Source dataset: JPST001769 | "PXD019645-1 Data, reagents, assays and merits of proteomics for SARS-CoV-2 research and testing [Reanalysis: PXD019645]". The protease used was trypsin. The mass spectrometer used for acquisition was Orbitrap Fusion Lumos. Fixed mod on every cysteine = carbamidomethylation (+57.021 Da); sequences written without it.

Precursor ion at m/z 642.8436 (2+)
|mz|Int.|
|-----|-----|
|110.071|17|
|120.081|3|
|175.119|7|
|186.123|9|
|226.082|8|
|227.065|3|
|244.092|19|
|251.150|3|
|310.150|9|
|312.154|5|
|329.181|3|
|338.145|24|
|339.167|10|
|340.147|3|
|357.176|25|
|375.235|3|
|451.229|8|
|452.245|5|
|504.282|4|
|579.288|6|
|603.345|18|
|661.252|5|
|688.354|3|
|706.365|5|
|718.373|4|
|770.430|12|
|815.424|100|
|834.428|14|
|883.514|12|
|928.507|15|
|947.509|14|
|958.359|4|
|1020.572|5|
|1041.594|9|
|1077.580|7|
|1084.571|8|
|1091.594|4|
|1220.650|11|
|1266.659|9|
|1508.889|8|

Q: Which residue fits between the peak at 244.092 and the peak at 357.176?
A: Between the peaks lies a gap of 113.084, matching leucine or isoleucine (L/I), for which the residue mass is 113.084.

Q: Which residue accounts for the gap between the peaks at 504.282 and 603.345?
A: Here the gap is 99.063, a match for valine (V) with its residue mass of 99.068.

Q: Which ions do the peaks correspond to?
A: 175.119 y1; 226.082 b2-H2O; 227.065 b2-NH3; 244.092 b2; 312.154 int. PDV; 329.181 a3; 339.167 b3-H2O; 340.147 b3-NH3; 357.176 b3; 375.235 y3; 452.245 b4-H2O; 504.282 y4; 603.345 y5; 718.373 y6; 815.424 y7; 928.507 y8; 1041.594 y9

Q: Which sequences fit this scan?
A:
#1 QDIIPDVEISR: almost certain, 99%